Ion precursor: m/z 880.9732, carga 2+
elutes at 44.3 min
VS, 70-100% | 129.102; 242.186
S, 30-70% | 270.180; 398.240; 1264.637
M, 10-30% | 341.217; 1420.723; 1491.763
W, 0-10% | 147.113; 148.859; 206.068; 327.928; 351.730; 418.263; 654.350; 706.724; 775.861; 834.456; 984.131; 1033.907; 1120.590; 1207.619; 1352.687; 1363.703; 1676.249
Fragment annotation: y1 147.11, y4 418.26, y8 834.46, y11 1120.59, y12 1207.62, y13 1264.64, y14 1363.70, y15 1420.72, y16 1491.76, b2 270.18, b3 341.22, b4 398.24, a1 129.10, a2 242.19
Peptide matches: {"[Carbamidomethyl]-VLAGVGSNATSESLSLAK": "65%"}

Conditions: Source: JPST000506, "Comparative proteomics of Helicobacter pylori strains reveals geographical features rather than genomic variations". Conditions of this sample: organism: Helicobacter pylori. The digest was prepared with trypsin.